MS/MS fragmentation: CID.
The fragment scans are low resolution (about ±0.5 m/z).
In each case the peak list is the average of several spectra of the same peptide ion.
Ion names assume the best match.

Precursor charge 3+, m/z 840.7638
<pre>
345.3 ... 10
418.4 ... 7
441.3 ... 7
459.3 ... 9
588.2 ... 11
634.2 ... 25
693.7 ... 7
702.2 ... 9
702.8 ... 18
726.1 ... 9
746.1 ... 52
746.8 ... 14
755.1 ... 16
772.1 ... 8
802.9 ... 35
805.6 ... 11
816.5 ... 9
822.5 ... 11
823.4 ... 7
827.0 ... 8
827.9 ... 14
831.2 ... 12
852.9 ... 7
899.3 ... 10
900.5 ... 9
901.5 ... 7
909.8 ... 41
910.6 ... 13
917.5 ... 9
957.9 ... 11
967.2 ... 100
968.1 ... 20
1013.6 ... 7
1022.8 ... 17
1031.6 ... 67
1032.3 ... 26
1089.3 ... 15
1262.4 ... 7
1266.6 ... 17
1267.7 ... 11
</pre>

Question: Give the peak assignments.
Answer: {"y17 2+": 967.2, "y18 2+": 1031.6, "y13 2+": 746.1, "y16 2+": 909.8, "y14 2+": 802.9, "y11 2+": 634.2, "y12 2+": 702.8, "y9 or y18-H2O 2+": 1022.8, "y11": 1266.6, "y20 3+": 755.1, "b5": 588.2, "y11 iso1": 1267.7, "b8-H2O": 899.3, "y3": 345.3, "b4": 459.3, "b7": 816.5, "y19 3+ or b19 3+": 726.1, "b8": 917.5, "b4-H2O": 441.3, "b9-NH3": 1013.6, "y15 2+": 852.9}

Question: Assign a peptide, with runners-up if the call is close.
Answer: Q[Gln->pyro-Glu]FSLEDITISHPFALHEQVPTK
P(correct): 0.99
Competing matches: none in contention

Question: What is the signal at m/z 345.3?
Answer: m/z 345.3 is assigned as y3, that is, the last 3 residues (PTK), charge 1+.

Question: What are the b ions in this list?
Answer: b4, b5, b7 and b8.